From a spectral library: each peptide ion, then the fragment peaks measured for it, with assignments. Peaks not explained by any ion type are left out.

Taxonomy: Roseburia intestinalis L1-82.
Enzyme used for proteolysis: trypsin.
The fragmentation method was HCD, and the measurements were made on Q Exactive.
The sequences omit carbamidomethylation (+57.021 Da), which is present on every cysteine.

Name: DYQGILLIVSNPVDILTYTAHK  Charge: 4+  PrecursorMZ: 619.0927
m/z 185.165 (I=25) <internal IV-CO>
m/z 186.087 (I=12) <internal QG>
m/z 197.128 (I=23) <internal PV>
m/z 199.180 (I=19) <internal IL-CO>
m/z 202.082 (I=20) <internal SN>
m/z 213.159 (I=15) <internal IV>
m/z 215.139 (I=11) <internal LT>
m/z 227.175 (I=19) <internal IL>
m/z 251.102 (I=100) <a2>
m/z 266.161 (I=11) <y2-H2O>
m/z 279.097 (I=11) <b2>
m/z 284.171 (I=28) <y2>
m/z 284.196 (I=21) <internal GIL>
m/z 292.129 (I=14) <internal YQ>
m/z 299.171 (I=18) <internal QGI>
m/z 312.155 (I=59) <internal PVD>
m/z 355.210 (I=17) <y3>
m/z 397.280 (I=11) <internal GILL>
m/z 407.156 (I=12) <b3>
m/z 425.238 (I=21) <internal PVDI>
m/z 456.257 (I=21) <y4>
m/z 464.178 (I=34) <b4>
m/z 549.266 (I=11) <a5>
m/z 577.260 (I=26) <b5>
m/z 629.345 (I=43) <y11^2>
m/z 690.344 (I=31) <b6>
m/z 720.366 (I=54) <y6>
m/z 803.429 (I=25) <b7>
m/z 833.451 (I=49) <y7>
m/z 946.534 (I=23) <y8>
m/z 1061.561 (I=59) <y9>
m/z 1257.683 (I=37) <y11>
m/z 1458.757 (I=10) <y13>
ID confidence: secure, 99%

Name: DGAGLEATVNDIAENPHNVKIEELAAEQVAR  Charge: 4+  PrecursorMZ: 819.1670
m/z 230.077 (I=30) <internal ND>
m/z 243.134 (I=21) <internal LE>
m/z 244.093 (I=58) <b3>
m/z 284.124 (I=32) <internal EAT-H2O>
m/z 300.155 (I=21) <internal GLE>
m/z 301.114 (I=100) <b4>
m/z 302.134 (I=18) <internal EAT>
m/z 329.145 (I=24) <internal VND>
m/z 343.161 (I=24) <internal NDI>
m/z 386.203 (I=58) <a5>
m/z 414.198 (I=46) <b5>
m/z 430.193 (I=19) <internal TVND>
m/z 473.282 (I=22) <y4>
m/z 525.230 (I=15) <b6-H2O>
m/z 543.241 (I=21) <b6>
m/z 602.326 (I=28) <y5>
m/z 673.362 (I=51) <y6>
m/z 744.399 (I=68) <y7>
m/z 853.964 (I=15) <y15^2>
m/z 854.463 (I=17) <y15^2 M+1>
m/z 857.483 (I=32) <y8>
m/z 902.490 (I=57) <y16^2>
m/z 959.510 (I=17) <y17^2>
m/z 986.527 (I=33) <y9>
m/z 1024.031 (I=29) <y18^2>
m/z 1059.550 (I=86) <y19^2>
m/z 1115.568 (I=45) <y10>
m/z 1116.092 (I=31) <y20^2>
m/z 1116.586 (I=57) <y20^2 M+1>
m/z 1173.606 (I=34) <y21^2>
m/z 1228.653 (I=35) <y11>
m/z 1230.628 (I=73) <y22^2>
m/z 1356.749 (I=26) <y12>
ID confidence: secure, 99%

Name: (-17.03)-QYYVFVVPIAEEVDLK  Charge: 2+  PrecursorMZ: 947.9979
m/z 136.076 (I=75) <Y immonium>
m/z 147.113 (I=4) <y1>
m/z 183.149 (I=10) <internal PI-CO>
m/z 201.087 (I=4) <internal AE>
m/z 211.144 (I=8) <internal PI>
m/z 219.149 (I=10) <internal VF-CO>
m/z 247.107 (I=4) <a2>
m/z 247.144 (I=15) <internal VF>
m/z 260.197 (I=8) <y2>
m/z 282.181 (I=8) <internal PIA>
m/z 330.129 (I=5) <internal AEE>
m/z 346.212 (I=5) <internal VFV>
m/z 375.223 (I=6) <y3>
m/z 410.171 (I=15) <a3>
m/z 411.224 (I=10) <internal PIAE>
m/z 429.200 (I=3) <internal AEEV>
m/z 438.166 (I=66) <b3>
m/z 474.292 (I=7) <y4>
m/z 509.239 (I=37) <a4>
m/z 537.234 (I=100) <b4>
m/z 540.266 (I=16) <internal PIAEE>
m/z 603.335 (I=7) <y5>
m/z 639.335 (I=14) <internal PIAEEV>
m/z 656.309 (I=3) <a5>
m/z 684.302 (I=31) <b5>
m/z 732.376 (I=6) <y6>
m/z 783.371 (I=4) <b6>
m/z 803.413 (I=10) <y7>
m/z 1013.551 (I=65) <y9>
m/z 1112.620 (I=25) <y10>
m/z 1211.687 (I=12) <y11>
m/z 1358.754 (I=12) <y12>
ID confidence: secure, 99%

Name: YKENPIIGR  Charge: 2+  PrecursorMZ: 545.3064
m/z 84.045 (I=21) <E-H2O immonium>
m/z 84.081 (I=100) <K-NH3 immonium>
m/z 86.097 (I=98) <L/I immonium>
m/z 102.056 (I=16) <E immonium>
m/z 136.076 (I=39) <Y immonium>
m/z 175.119 (I=22) <y1>
m/z 232.141 (I=15) <y2>
m/z 275.139 (I=6) <b2-NH3>
m/z 292.166 (I=20) <b2>
m/z 421.209 (I=6) <b3>
m/z 463.776 (I=23) <y8^2>
m/z 555.361 (I=33) <y5>
m/z 669.404 (I=34) <y6>
m/z 798.446 (I=70) <y7>
ID confidence: secure, 99%